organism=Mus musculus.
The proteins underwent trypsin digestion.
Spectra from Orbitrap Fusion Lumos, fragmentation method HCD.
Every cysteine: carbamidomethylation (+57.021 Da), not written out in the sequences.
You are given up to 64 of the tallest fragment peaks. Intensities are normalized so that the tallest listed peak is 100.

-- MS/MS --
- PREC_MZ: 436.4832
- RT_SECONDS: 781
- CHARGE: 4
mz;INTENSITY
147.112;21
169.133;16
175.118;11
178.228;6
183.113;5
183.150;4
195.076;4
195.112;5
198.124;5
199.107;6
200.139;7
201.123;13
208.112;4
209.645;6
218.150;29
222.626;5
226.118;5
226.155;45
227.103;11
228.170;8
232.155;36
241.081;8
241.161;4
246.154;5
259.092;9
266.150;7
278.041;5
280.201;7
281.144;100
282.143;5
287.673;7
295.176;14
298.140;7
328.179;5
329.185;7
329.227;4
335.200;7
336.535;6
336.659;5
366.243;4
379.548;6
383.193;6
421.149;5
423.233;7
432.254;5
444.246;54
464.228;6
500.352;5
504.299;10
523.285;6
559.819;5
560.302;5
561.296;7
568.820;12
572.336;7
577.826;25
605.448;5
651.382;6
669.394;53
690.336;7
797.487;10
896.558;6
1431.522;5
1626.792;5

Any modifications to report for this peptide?
Yes, this peptide has phosphorylation on S3.

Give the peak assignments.
y1 147.112, y2 218.150, y4 444.246, y4^2+ 222.626, y5 572.336, y6 669.394, y6^2+ 335.200, y7 797.487, y8 896.558, y10^2+ 577.826, b2 226.155, y2-H2O 200.139, y2-NH3 201.123, y3-H2O 329.185, y6-H2O 651.382, y9-H2O^2+ 504.299, y10-H2O^2+ 568.820, b3-H3PO4 295.176, b5-H3PO4^2+ 246.154, PE-CO internal 199.107, PE internal 227.103, VK internal 228.170, EE-H2O internal 241.081, EE internal 259.092, PEA internal 298.140, PKPEA internal 523.285

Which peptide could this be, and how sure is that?
1. PKS[+79.9663]PVEEVKPKPEAK, probability 99%

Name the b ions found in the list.
b2.

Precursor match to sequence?
The error is +1.2 ppm relative to the theoretical m/z of 436.4827.